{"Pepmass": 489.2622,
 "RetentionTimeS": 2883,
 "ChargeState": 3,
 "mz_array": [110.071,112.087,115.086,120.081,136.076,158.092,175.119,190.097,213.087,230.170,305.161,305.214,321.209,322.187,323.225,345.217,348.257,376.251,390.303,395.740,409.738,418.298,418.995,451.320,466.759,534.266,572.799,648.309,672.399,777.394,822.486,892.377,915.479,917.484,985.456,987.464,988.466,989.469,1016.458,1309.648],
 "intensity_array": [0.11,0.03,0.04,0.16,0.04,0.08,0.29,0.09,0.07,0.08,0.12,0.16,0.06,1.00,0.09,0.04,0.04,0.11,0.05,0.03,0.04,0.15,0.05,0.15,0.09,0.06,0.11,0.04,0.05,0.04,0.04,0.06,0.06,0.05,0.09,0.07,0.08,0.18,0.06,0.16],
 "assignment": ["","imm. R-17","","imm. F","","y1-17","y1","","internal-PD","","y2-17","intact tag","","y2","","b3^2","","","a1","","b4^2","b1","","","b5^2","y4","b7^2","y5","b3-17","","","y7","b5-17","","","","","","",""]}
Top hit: [+304.2071]-LRDENPDFR (99%)
Mods: a TMTpro tag on the N-terminus | Monoisotopic mass: 1464.7646 Da | Protein match: Fatty acyl-CoA reductase 1 (Far1, Q922J9) | Residues: 68-76 | Protein's organism: Mus musculus | Measured neutral mass: 1464.765 Da | Residues the ladder does not order: P6-D7

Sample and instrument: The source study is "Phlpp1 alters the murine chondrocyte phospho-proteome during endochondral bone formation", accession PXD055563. The sample under study is from Mus musculus. Recorded for this sample: material: chondrocytes; extract: total protein (unenriched); fraction: 06. Digested with trypsin. Instrument of acquisition: Orbitrap Fusion Lumos.